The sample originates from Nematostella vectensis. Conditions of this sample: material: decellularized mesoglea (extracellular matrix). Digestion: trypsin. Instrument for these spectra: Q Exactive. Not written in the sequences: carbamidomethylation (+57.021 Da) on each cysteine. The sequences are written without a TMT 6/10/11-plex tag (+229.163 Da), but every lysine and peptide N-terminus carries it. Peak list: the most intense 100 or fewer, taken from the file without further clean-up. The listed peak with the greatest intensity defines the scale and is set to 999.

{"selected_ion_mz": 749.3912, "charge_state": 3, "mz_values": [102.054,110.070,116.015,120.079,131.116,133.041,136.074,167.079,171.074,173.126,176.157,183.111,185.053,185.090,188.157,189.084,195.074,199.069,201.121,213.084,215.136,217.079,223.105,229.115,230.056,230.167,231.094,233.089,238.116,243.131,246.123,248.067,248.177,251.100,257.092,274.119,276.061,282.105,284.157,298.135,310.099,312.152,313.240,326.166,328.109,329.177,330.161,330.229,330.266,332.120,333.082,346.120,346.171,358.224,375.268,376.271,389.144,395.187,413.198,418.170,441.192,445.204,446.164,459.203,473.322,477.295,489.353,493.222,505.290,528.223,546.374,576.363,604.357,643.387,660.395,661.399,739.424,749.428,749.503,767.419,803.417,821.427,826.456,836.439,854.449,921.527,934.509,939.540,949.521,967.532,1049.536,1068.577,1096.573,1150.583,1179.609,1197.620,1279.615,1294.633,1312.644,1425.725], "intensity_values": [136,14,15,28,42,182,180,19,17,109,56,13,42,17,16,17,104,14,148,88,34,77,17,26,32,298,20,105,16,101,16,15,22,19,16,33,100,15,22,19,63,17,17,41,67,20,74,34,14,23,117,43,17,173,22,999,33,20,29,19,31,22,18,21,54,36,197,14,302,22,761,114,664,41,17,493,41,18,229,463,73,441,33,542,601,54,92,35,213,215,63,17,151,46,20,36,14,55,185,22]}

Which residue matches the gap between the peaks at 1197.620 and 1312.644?
A residue mass of 115.027, that of aspartate (D), matches the observed gap of 115.024.

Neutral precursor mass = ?
2245.152 Da, which is the difference m/z − 1.00728 multiplied by 3.

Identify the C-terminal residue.
Lysine (K).

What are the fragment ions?
102.054 = immonium E, 120.079 = immonium F, 133.041 = immonium C(cam), 136.074 = immonium Y, 173.126 = internal SL-CO, 183.111 = internal SL-H2O, 189.084 = internal TD-CO, 199.069 = internal TD-H2O, 201.121 = internal SL, 213.084 = internal ET-H2O, 215.136 = internal LE-CO, 217.079 = internal TD, 223.105 = internal YS-CO, 229.115 = internal DL, 230.167 = tag ion, 231.094 = internal ET, 233.089 = internal YS-H2O, 243.131 = internal LE, 246.123 = internal LC-CO, 248.067 = internal CD-CO, 251.100 = internal YS, 274.119 = internal LC, 276.061 = internal CD, 312.152 = internal SLE-H2O, 328.109 = internal ETD-H2O, 330.161 = internal SLE, 330.229 = a1, 333.082 = internal CDG, 346.120 = internal ETD, 358.224 = b1, 376.271 = y1, 389.144 = internal DLC, 446.164 = internal LCDG, 459.203 = internal LETD, 477.295 = a2, 489.353 = y2, 493.222 = internal YSLE, 505.290 = b2, 546.374 = y3, 576.363 = a3, 604.357 = b3, 643.387 = y4-H2O, 661.399 = y4, 739.424 = a4, 767.419 = b4, 803.417 = y5-H2O, 821.427 = y5, 826.456 = a5, 836.439 = b5-H2O, 854.449 = b5, 934.509 = y6, 939.540 = a6, 949.521 = b6-H2O, 967.532 = b6, 1049.536 = y7, 1068.577 = a7, 1096.573 = b7, 1150.583 = y8, 1179.609 = b8-H2O, 1197.620 = b8, 1279.615 = y9, 1294.633 = b9-H2O, 1312.644 = b9, 1425.725 = b10

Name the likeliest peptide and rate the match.
QFVYSLETDLCDGLK (high, 90%)

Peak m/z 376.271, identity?
m/z: 376.271 | Ion: y1 | Description: the last residue (K), charge 1+

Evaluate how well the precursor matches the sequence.
Since the calculated m/z is 749.3975, the error works out to -8.4 ppm.

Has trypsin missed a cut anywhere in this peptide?
No missed sites.